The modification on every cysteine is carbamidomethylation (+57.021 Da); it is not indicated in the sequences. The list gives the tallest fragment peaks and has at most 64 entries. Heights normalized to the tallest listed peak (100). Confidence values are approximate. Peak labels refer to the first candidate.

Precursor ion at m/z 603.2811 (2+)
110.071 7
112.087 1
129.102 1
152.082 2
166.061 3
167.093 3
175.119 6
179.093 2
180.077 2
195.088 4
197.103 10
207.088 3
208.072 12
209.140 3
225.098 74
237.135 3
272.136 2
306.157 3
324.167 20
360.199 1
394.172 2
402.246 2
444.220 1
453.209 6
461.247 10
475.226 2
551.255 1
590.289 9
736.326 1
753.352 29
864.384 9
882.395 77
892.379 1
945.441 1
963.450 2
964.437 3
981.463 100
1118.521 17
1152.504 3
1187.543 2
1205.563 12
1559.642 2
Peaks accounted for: {"175.119": "y1 +R", "360.199": "y3 +AN", "461.247": "y4 +T", "590.289": "y5 +E", "753.352": "y6 +Y", "882.395": "y7 +E", "981.463": "y8 +V", "1118.521": "y9 +H", "225.098": "b2 +SH", "324.167": "b3 +V", "453.209": "b4 +E", "272.136": "y2-NH3", "444.220": "y4-NH3", "736.326": "y6-NH3", "864.384": "y7-H2O", "963.450": "y8-H2O", "964.437": "y8-NH3", "551.255": "y9-NH3^2", "207.088": "b2-H2O", "306.157": "b3-H2O", "197.103": "a2", "209.140": "HV-CO internal", "237.135": "HV internal", "110.071": "immonium H", "112.087": "immonium R-NH3"}
Peptide: SHVEYETANR
Probability: 99%
Modified residues: none
Formula: C50H76N16O19
Monoisotopic mass: 1204.5473 Da
Mass error: +0.3 ppm
Cleavages seen: 8 of 9
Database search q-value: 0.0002
Measured neutral mass: 1204.548 Da
Specificity: one end was not made by the enzyme

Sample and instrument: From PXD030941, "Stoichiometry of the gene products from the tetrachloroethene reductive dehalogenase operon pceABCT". For digestion, trypsin was used. The data come from Orbitrap Exploris 480.